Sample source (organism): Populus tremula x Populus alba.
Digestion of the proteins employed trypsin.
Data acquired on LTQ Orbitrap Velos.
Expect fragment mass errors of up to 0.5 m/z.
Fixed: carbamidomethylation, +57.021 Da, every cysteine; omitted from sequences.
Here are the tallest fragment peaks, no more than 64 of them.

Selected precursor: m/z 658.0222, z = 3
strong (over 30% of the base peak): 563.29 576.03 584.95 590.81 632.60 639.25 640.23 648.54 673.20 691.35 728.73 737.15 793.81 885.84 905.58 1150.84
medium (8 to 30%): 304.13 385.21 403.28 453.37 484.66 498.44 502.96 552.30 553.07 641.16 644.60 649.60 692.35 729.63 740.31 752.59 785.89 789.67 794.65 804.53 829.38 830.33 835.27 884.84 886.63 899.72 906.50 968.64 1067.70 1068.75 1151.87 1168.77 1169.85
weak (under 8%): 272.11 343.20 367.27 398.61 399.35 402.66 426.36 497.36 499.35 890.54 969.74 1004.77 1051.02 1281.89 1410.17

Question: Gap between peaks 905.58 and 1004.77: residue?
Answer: It works out to 99.19, which fits valine (V) (residue mass 99.07).

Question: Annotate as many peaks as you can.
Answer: 304.13 [y(2)+]; 385.21 [y(3)-H2O+]; 402.66 [y(6)++]; 403.28 [y(3)+]; 453.37 [y(7)++]; 497.36 [b(6)+]; 502.96 [y(8)++]; 563.29 [y(4)+]; 576.03 [b(13)-H2O++]; 584.95 [b(13)++]; 632.60 [b(14)-H2O++]; 691.35 [y(5)+]; 692.35 [y(5)+ isotope]; 752.59 [b(9)+]; 785.89 [b(16)++ or y(14)-H2O++]; 804.53 [y(6)+]; 835.27 [b(17)++]; 890.54 [b(18)-H2O++]; 899.72 [b(18)++ or y(17)-H2O++]; 905.58 [y(7)+]; 906.50 [y(7)+ isotope]; 968.64 [b(11)+]; 969.74 [b(11)+ isotope]; 1004.77 [y(8)+]; 1067.70 [b(12)+]; 1068.75 [b(12)+ isotope]; 1168.77 [b(13)+]; 1169.85 [b(13)+ isotope]; 1281.89 [b(14)+]

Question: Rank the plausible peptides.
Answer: VGLGGLGVVSEVTLQCVER
Probability correct: 0.99
Runners-up: n/a

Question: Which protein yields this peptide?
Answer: FAD-binding PCMH-type domain-containing protein (POPTR_016G040300, B9IHU5, Populus trichocarpa), residues 266 to 284; number of other genes with the same peptide: 2.